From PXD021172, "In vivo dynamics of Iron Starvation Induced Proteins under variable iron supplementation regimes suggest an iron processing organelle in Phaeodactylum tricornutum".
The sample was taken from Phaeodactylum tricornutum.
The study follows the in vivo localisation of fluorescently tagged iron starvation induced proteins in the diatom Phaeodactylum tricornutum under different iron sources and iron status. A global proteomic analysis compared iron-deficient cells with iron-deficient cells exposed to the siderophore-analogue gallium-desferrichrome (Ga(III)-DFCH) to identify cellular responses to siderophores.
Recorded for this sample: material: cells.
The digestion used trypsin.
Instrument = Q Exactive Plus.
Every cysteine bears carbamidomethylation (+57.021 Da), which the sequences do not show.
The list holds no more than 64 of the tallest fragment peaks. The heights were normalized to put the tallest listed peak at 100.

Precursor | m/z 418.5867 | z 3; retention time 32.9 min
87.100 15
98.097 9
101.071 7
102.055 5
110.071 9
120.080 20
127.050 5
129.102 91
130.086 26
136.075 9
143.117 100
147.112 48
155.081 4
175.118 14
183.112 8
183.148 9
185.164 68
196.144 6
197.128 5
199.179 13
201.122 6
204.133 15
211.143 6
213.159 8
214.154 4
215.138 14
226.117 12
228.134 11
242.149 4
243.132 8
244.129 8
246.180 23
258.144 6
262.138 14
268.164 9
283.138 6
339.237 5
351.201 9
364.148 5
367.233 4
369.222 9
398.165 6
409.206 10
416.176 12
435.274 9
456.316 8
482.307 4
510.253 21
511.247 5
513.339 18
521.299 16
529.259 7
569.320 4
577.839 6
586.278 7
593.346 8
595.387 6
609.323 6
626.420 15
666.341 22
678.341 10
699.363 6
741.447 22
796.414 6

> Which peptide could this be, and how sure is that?
VIGDKDLGPIVK
Conf.: secure

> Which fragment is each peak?
129.102: y1-H2O, 130.086: y1-NH3, 147.112: y1, 185.164: a2, 213.159: b2, 246.180: y2, 268.164: int. LGP, 367.233: int. GPIV, 416.176: int. GDKD, 435.274: y8++, 456.316: y4, 513.339: y5, 521.299: y10++, 577.839: y11++, 626.420: y6, 741.447: y7

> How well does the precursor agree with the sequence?
theoretical_mz=418.5870; error=-0.7 ppm.

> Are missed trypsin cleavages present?
Yes, 1: after K5.

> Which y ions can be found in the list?
y1, y2, y4, y5, y6, y7, y8, y10 and y11.